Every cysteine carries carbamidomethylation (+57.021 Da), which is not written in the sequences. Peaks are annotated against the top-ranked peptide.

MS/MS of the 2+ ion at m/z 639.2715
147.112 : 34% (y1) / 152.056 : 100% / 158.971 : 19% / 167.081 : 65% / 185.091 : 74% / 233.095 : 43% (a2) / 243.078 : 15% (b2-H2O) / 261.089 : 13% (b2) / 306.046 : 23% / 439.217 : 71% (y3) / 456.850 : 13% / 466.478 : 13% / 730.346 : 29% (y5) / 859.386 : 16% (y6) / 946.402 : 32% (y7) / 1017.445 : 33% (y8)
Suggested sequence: EMASEYQYEK
Confidence: 99%
Mods: none
Elemental formula: C55H80N12O21S
Precursor error: +0.2 ppm
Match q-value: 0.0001

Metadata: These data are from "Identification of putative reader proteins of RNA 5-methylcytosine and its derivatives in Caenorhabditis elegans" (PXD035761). Sample origin: Caenorhabditis elegans. Sample details: material: whole worm lysate, RNA bait pulldown; time: gravid adult; medium: NGM plates with E. coli HB101. Proteins were proteolysed with trypsin. Data were collected on Q Exactive. Fragment m/z values are singly charged equivalents where a charge could be assigned, and as recorded otherwise.